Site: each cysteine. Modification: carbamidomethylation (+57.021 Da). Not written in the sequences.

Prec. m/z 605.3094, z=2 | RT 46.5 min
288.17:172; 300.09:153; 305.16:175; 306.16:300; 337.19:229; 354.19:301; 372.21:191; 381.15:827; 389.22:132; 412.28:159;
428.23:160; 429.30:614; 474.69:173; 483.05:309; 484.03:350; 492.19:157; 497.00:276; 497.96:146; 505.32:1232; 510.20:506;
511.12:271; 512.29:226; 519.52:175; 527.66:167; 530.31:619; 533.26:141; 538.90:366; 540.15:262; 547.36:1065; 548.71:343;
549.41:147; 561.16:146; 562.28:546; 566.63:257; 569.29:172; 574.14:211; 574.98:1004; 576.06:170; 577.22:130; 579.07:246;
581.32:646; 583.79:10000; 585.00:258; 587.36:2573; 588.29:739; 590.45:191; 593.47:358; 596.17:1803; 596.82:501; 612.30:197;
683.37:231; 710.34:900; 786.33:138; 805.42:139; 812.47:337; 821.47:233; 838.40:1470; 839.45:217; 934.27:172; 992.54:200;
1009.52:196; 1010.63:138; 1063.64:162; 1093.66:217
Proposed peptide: LSK(carb)QEAESFK (strong, 90%)
Explained intensity: 25%
Species: Bacillus subtilis
Precursor neutral mass: 1208.604 Da
Residues the ladder does not order: S8-K10
Ions assigned:
y3: 381.15
y4: 510.20
y5: 581.32
y6: 710.34
y7: 838.40
y8^2: 505.32
y9^2: 548.71
b3-H2O: 354.19
b6-NH3: 683.37
b7-NH3: 812.47
prec-H2O^2: 596.17
y7 M+1: 839.45

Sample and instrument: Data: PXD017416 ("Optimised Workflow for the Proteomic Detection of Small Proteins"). Organism of origin: Bacillus subtilis subsp. subtilis str. 168. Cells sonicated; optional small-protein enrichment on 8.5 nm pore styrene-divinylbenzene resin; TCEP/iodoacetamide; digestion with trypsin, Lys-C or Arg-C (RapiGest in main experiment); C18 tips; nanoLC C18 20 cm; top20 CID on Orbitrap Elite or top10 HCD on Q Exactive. Experimental condition: strain: 168 trp+; material: cells; extract: Lys-C digest; method: LTQ Orbitrap Elite, CID. Digested with trypsin. The experiment used CID for fragmentation. Fragment tolerance: 0.5 m/z.